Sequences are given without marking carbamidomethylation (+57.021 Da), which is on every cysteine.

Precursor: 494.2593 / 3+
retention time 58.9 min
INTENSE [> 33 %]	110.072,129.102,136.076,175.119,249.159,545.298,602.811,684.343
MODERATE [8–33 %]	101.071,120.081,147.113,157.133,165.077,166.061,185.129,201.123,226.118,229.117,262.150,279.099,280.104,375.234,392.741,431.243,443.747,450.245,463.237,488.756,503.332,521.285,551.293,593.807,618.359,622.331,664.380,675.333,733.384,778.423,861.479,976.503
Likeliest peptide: LYDLDKDDKISR (0.99)
PTMs: none
Calculated monoisotopic mass: 1479.7569 Da
Precursor error: -0.6 ppm
Share of listed intensity explained: 64%
Bonds covered: 11 of 11
Protein match: Calcineurin B homologous protein 1 (Chp1, P61022)
Taxon: Mus musculus
Neutral mass: 1479.756 Da
Peak identities: Imm-Y at 136.076, y10++ at 602.811, y11++ at 684.343, a2+ at 249.159, y9++ at 545.298, y1+ at 175.119, y6+ at 733.384, internal IS at 201.123, y7++ at 431.243, y8++ at 488.756, y8+ at 976.503, y5+ at 618.359, y3+ at 375.234, y7+ at 861.479, y4+ at 503.332, y2+ at 262.150, y11-H2O++ at 675.333, y10-H2O++ at 593.807, internal YD at 279.099, internal DL at 229.117

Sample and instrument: Biological source: Mus musculus. Experimental condition: genotype: wild type; material: intestine; extract: integral membrane fraction (carbonate-extracted); time: adult. The enzyme used for digestion was trypsin.